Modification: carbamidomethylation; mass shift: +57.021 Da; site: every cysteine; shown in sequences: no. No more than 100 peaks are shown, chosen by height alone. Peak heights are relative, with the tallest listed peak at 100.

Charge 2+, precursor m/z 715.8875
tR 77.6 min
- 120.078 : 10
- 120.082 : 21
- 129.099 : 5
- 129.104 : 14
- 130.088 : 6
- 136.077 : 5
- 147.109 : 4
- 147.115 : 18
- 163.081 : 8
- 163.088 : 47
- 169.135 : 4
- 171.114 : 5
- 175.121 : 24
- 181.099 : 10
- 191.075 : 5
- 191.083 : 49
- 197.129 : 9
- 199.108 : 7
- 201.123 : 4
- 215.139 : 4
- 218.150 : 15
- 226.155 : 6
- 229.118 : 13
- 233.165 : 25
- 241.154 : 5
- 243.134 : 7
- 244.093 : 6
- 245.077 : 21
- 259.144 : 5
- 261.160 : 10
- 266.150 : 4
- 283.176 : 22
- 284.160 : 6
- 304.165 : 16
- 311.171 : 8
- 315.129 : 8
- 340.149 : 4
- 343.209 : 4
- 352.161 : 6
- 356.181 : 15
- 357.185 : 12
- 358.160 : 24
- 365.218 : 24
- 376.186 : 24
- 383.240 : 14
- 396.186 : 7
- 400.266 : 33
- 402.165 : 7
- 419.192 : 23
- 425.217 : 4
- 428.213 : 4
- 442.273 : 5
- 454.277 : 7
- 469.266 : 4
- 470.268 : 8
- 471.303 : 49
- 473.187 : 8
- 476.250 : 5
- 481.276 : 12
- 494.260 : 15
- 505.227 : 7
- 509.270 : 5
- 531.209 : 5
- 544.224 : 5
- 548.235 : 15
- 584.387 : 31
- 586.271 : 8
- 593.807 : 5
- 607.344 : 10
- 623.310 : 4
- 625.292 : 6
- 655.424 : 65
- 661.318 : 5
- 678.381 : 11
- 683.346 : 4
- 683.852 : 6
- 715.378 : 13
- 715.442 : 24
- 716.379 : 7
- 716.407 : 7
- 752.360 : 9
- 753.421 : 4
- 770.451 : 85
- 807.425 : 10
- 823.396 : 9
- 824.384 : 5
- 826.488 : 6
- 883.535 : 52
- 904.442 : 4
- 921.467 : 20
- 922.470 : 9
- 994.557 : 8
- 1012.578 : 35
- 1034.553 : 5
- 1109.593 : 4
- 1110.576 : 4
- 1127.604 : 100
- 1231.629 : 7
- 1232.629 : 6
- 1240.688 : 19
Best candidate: (carb)-FIDELDAIAPKR
Certainty: 99%
Modifications: carbamylation on the N-terminus
Theoretical neutral mass: 1429.7565 Da
Share of listed intensity explained: 57%
Bonds covered: 10 of 11
From protein: Transitional endoplasmic reticulum ATPase (VCP, P55072)
Species: Homo sapiens
Residues whose order the peaks leave open: P10-K11
Fragment ions: [(1127.604, "y10"), (770.451, "y7"), (655.424, "y6"), (883.535, "y8"), (471.303, "y4"), (191.083, "b1"), (163.088, "a1"), (1012.578, "y9"), (400.266, "y3"), (584.387, "y5"), (175.121, "y1"), (358.160, "internal IDE"), (419.192, "b3"), (120.082, "Imm-F"), (245.077, "internal DE"), (1240.688, "y11"), (304.165, "b2"), (548.235, "b4"), (383.240, "y3-NH3"), (229.118, "internal ID"), (473.187, "internal DELD"), (454.277, "y4-NH3"), (243.134, "internal EL"), (226.155, "internal PK"), (442.273, "y8++"), (661.318, "b5"), (340.149, "internal IDE-H2O"), (201.123, "internal ID-CO"), (753.421, "y7-NH3"), (1110.576, "y10-NH3"), (215.139, "internal EL-CO"), (1109.593, "y10-H2O")]

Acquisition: The sample originates from Homo sapiens. The sample: clinical group: histologically normal; time: fetal; material: gut; extract: basic reversed-phase peptide fractionation; method: basic reversed-phase fractionation, LTQ Orbitrap Elite; fraction: 21. The fragmentation method was HCD.